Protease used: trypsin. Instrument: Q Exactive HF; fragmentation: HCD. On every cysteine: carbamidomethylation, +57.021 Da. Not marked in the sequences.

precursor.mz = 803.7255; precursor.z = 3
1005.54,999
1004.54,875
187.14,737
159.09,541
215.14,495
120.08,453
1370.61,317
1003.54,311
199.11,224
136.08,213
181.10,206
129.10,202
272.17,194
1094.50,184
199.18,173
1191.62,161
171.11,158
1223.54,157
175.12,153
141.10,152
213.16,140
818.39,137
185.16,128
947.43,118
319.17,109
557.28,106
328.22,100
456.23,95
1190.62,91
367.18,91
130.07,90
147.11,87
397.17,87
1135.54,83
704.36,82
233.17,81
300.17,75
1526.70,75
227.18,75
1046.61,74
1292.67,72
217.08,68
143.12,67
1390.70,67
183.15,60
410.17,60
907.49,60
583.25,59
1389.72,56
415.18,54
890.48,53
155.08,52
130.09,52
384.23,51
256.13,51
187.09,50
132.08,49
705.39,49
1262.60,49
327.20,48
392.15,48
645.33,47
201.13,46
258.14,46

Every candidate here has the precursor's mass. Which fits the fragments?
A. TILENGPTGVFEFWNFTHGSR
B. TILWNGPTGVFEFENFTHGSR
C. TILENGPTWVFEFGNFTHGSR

Choice B, TILWNGPTGVFEFENFTHGSR. b and y ions matched to peaks: 8 for A, 12 for B and 7 for C.

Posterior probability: 99%
What each peak is:
  120.08 immonium F
  159.09 immonium W
  175.12 y1
  187.14 a2
  215.14 b2
  256.13 int. GPT
  258.14 int. TGV
  319.17 y3
  328.22 b3
  456.23 y4
  557.28 y5
  818.39 y7
  947.43 y8
  1094.50 y9
  1223.54 y10
  1370.61 y11
  1526.70 y13